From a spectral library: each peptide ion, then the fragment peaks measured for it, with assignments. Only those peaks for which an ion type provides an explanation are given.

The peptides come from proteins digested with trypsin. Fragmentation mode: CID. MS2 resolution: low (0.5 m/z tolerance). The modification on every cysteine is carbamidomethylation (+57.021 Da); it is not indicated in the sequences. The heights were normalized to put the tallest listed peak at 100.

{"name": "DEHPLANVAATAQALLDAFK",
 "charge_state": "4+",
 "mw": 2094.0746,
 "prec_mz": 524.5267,
 "mz": [365.08, 389.12, 438.75, 474.23, 479.99, 481.10, 551.25, 560.35, 574.76, 593.03, 594.07, 610.07, 659.50, 695.25, 706.10, 752.43, 777.14],
 "intensity": [15, 18, 100, 72, 61, 24, 13, 15, 74, 87, 31, 55, 14, 70, 26, 15, 40],
 "ion": ["y3", "b7^2+ or y7^2+", "b8^2+", "b9^2+", "y4", "y4 M+1", "b11-H2O^2+", "b11^2+", "y11^2+", "y5", "y5 M+1", "y12^2+", "b13^2+ or y13^2+", "b14^2+", "y6", "y15^2+", "y7 or b7"]}
Confidence in the match: secure, 99%

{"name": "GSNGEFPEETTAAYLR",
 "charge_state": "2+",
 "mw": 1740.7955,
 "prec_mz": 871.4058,
 "mz": [427.00, 427.93, 445.04, 451.11, 452.08, 522.11, 574.03, 574.98, 575.97, 592.03, 649.40, 694.18, 742.38, 795.18, 796.17, 799.32, 862.31, 1150.20, 1151.19, 1297.22, 1298.21],
 "intensity": [6, 10, 5, 15, 5, 10, 19, 24, 9, 16, 12, 7, 5, 12, 5, 5, 11, 100, 76, 27, 27],
 "ion": ["b5-H2O", "b5-NH3", "b5", "y3", "y3 M+1", "y4", "b6-H2O", "b6-NH3", "b6-NH3 M+1", "b6", "y11^2+", "y6", "y13^2+", "y7", "y7 M+1", "y14^2+", "prec-H2O^2+", "y10", "y10 M+1", "y11", "y11 M+1"]}
Confidence in the match: secure, 99%